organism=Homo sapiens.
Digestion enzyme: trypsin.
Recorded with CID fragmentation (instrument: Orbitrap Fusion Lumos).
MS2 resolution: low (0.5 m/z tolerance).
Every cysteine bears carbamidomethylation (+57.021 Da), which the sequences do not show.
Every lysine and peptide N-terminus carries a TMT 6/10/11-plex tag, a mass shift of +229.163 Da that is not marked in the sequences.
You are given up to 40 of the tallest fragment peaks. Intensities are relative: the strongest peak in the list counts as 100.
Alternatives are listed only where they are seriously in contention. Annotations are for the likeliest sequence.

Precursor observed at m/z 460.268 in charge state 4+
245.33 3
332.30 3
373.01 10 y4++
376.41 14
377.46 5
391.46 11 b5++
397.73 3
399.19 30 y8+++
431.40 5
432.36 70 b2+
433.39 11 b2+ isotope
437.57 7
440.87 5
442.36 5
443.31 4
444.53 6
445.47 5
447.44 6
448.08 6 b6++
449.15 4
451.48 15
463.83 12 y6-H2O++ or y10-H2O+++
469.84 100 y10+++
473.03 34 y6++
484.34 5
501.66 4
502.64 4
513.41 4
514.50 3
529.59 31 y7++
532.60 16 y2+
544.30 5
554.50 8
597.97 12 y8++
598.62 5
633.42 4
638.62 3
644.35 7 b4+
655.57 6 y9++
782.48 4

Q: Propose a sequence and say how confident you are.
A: SDPDHLAELVKR
Confidence: strong
Not ruled out: none

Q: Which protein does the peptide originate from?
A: Unconventional myosin-VI (MYO6, Q9UM54), residues 772 to 783.